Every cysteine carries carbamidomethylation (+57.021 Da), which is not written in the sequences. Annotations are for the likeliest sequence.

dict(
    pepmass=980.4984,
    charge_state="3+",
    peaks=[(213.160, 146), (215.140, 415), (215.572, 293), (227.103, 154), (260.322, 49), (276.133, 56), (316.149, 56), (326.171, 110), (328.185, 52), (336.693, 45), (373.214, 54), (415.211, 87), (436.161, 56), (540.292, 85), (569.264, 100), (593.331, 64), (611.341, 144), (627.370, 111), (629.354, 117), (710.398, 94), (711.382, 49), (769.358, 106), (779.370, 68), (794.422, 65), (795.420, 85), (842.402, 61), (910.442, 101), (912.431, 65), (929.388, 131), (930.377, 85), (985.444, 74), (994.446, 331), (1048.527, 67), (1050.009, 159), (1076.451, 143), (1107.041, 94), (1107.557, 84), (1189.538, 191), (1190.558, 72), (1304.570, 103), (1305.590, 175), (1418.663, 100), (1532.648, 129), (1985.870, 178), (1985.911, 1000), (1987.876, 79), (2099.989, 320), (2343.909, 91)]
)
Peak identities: 213.160 internal LV, 215.140 b2, 227.103 internal PE, 316.149 internal DSL, 326.171 internal PEV, 328.185 internal LVD, 540.292 y4, 611.341 b6-H2O, 629.354 b6, 710.398 b7-H2O, 769.358 y7, 929.388 y8, 1050.009 y18++, 1076.451 y9, 1189.538 y10, 1304.570 y11, 1985.911 y17
Shortlist:
1. TLVDSLVLLPEVQDLDLFCGGDHQQK | 0.90
Mods: only the fixed ones
Chemical formula: C129H207N33O43S
Precursor mass error: -0.4 ppm
Share of listed intensity explained: 49%
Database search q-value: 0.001
Species: Danio rerio
Stretches of unproven order: T1-L2, V3-L6, V7-L8, P10-L15, G20-D22, H23-K26

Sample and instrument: Organism of origin: Danio rerio. Recorded for this sample: material: regenerating mandible tissue. Digested with trypsin. Acquisition was done on Q Exactive HF. Charge deconvolution was applied to those fragments whose charge was readable.